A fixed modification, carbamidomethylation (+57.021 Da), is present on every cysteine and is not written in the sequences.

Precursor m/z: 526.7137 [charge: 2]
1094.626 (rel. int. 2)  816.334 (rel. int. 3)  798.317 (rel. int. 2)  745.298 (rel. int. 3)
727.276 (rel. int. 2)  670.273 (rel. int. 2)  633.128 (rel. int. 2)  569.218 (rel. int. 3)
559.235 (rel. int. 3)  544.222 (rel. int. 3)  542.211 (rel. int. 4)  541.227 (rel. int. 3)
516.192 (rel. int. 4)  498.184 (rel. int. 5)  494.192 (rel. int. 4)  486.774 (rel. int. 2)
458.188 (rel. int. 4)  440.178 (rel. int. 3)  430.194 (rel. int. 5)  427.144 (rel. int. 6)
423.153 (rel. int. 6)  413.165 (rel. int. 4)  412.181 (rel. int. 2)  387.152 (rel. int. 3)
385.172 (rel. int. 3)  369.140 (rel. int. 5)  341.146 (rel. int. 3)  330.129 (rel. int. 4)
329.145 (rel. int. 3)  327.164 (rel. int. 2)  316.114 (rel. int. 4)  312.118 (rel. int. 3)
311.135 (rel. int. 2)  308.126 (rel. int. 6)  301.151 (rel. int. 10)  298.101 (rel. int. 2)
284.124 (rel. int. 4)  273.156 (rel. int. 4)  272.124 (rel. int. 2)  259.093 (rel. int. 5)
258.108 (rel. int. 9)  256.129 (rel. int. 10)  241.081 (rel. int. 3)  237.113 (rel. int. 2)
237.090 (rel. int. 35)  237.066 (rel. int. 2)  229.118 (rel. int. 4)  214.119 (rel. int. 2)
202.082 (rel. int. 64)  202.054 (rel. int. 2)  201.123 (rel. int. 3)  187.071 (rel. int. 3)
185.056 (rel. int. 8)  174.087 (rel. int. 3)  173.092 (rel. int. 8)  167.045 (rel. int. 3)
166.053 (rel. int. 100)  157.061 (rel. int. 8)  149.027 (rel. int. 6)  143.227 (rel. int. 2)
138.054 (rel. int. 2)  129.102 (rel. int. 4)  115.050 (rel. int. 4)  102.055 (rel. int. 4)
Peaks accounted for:
m/z 166.053: y(1) +M[Oxidation]
m/z 237.090: y(2) +A
m/z 308.126: y(3) +A
m/z 423.153: y(4) +D
m/z 494.192: y(5) +A
m/z 202.082: b(2) +SN
m/z 301.151: b(3) +V
m/z 430.194: b(4) +E
m/z 559.235: b(5) +E
m/z 745.298: b(7) +AD
m/z 816.334: b(8) +A
m/z 173.092: y(2)-CH4SO
m/z 185.056: b(2)-NH3
m/z 284.124: b(3)-NH3
m/z 412.181: b(4)-H2O
m/z 413.165: b(4)-NH3
m/z 541.227: b(5)-H2O
m/z 542.211: b(5)-NH3
m/z 174.087: a(2)
m/z 273.156: a(3)
m/z 187.071: internal AD
m/z 201.123: internal VE-CO
m/z 214.119: internal NV
m/z 229.118: internal VE
m/z 241.081: internal EE-H2O
m/z 258.108: internal ADA
m/z 259.093: internal EE
m/z 298.101: internal EAD-H2O
m/z 312.118: internal EEA-H2O
m/z 316.114: internal EAD
m/z 329.145: internal ADAA
m/z 330.129: internal EEA
m/z 387.152: internal EADA
m/z 102.055: E immonium
Potential peptides:
- SNVEEADAAM[Oxidation] (99%)
Modifications: oxidation on M10 | Elemental formula: C40H65N11O20S | Calculated mass: 1051.4128 Da | Error: +0.0 ppm | Matched intensity: 77% | Bond coverage: 8 of 9 | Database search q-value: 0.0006 | Order not shown by the fragments: S1-N2

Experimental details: Organism: Homo sapiens. Conditions of this sample: material: prefrontal cortex, sarkosyl-insoluble filament extract; clinical group: FTLD-TDP type C; extract: sarkosyl-insoluble, chymotrypsin digest; fraction: 5. The peptides come from proteins digested with chymotrypsin. Fragmentation was carried out by HCD, with Q Exactive Plus as the instrument.